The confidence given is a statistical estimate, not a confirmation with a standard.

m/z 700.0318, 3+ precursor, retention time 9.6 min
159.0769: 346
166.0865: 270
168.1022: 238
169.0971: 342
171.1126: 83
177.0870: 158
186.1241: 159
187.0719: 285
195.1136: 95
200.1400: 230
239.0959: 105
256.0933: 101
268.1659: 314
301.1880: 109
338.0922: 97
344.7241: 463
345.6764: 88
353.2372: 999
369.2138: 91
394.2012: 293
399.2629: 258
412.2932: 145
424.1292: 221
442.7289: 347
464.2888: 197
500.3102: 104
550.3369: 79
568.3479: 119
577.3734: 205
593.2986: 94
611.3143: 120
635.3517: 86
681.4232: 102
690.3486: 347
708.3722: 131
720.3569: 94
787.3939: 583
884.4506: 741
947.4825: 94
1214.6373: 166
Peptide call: DASTSKKTGAPAVPPPSGSGKSA
How sure: 90%
Modified residues: none
Formula: C88H148N26O33
Theoretical neutral mass: 2097.0702 Da
Precursor error: +1.6 ppm
Intensity explained: 51%
Cleavages seen: 7 of 22
From protein: Large ribosomal subunit protein bL17 (rplQ, A0A0K2GAN0)
Position in protein: 120-142
Neutral mass: 2097.074 Da
Interpreted peaks: {"a2": 159.0769, "internal AP": 169.0971, "internal AV": 171.1126, "y2": 177.0870, "internal GK": 186.1241, "b2": 187.0719, "internal PP": 195.1136, "b3-H2O": 256.0933, "internal PAV": 268.1659, "y8(2+)": 345.6764, "y9(2+)": 394.2012, "y10(2+)": 442.7289, "y7": 593.2986, "y8": 690.3486, "y9": 787.3939, "y10": 884.4506, "b10": 947.4825, "b13": 1214.6373}

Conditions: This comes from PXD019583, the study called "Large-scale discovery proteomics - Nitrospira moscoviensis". Organism: Nitrospira moscoviensis. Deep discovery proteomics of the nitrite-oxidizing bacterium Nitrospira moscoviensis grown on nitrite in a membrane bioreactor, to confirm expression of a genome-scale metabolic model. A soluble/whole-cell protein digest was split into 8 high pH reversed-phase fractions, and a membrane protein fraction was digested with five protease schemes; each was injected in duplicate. Recorded for this sample: strain: M-1; genome: NZ_CP011801.1; material: cells; medium: NOB mineral salts medium with nitrite; setting: membrane bioreactor, steady state; extract: membrane protein fraction (DDM solubilised). Digestion enzyme: chymotrypsin. Instrument of acquisition: Q Exactive.